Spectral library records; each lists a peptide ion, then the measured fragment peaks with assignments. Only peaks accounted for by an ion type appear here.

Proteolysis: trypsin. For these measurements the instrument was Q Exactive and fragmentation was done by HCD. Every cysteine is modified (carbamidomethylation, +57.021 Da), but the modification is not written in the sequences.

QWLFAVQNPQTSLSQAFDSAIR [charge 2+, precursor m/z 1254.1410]
(171.110 5) <AV internal>, (175.117 25) <y1+>, (201.121 8) <SL internal>,
(216.096 6) <SQ internal>, (226.115 6) <PQ internal>, (228.132 10) <VQ internal>,
(230.111 40) <QT internal>, (243.109 6) <QN internal>, (287.148 19) <a2+>,
(299.166 5) <AVQ internal>, (315.142 19) <b2+>, (329.181 6) <LSQ internal>,
(410.216 7) <b3-H2O+>, (411.200 21) <b3-NH3+>, (428.225 29) <b3+>,
(446.269 35) <y4+>, (558.261 22) <b4-NH3+>, (561.294 5) <y5+>,
(575.291 6) <b4+>, (629.305 21) <b5-NH3+>, (708.368 7) <y6+>,
(728.371 8) <b6-NH3+>, (1245.620 21) <p-NH3++>, (1295.643 19) <y12+>,
(1520.761 82) <y14+>, (1521.758 100) <y14+ 13C>, (1634.804 45) <y15+>,
(1745.824 9) <y16-NH3+>, (1762.856 31) <y16+>, (1763.865 41) <y16+ 13C>,
(1861.920 24) <y17+>, (2080.031 9) <y19+>
Match confidence: secure

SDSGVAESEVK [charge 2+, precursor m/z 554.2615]
(175.071 32) <a2+>, (203.066 56) <b2+>, (226.119 6) <SGV-H2O internal>,
(244.130 8) <SGV internal>, (246.182 20) <y2+>, (290.097 6) <b3+>,
(329.109 25) <b4-H2O+>, (417.159 8) <AESE internal>, (462.257 27) <y4+>,
(591.298 11) <y5+>, (662.336 100) <y6+>, (761.398 9) <y7+>,
(818.421 22) <y8+>, (905.459 34) <y9+>
Match confidence: secure

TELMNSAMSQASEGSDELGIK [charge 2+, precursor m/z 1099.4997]
(203.101 9) <a2+>, (231.096 100) <b2+>, (317.216 42) <y3+>,
(344.178 78) <b3+>, (430.300 17) <y4+>, (559.340 16) <y5+>,
(674.377 14) <y6+>, (676.295 11) <b6+>, (818.421 36) <y8+>,
(1034.497 52) <y10+>, (1105.543 65) <y11+>, (1216.571 43) <y12-NH3+>,
(1233.582 19) <y12+>, (1320.622 95) <y13+>, (1451.649 34) <y14+>,
(1522.706 45) <y15+>, (1609.731 46) <y16+>, (1723.766 20) <y17+>
Match confidence: secure

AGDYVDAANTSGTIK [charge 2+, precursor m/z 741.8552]
(226.081 5) <b3-H2O+>, (244.092 48) <b3+>, (336.118 13) <GDY internal>,
(379.160 46) <a4+>, (407.154 26) <b4+>, (418.267 6) <y4+>,
(505.293 8) <y5+>, (720.383 13) <y7+>, (791.421 27) <y8+>,
(862.463 26) <y9+>, (977.483 100) <y10+>, (1076.544 26) <y11+>
Match confidence: secure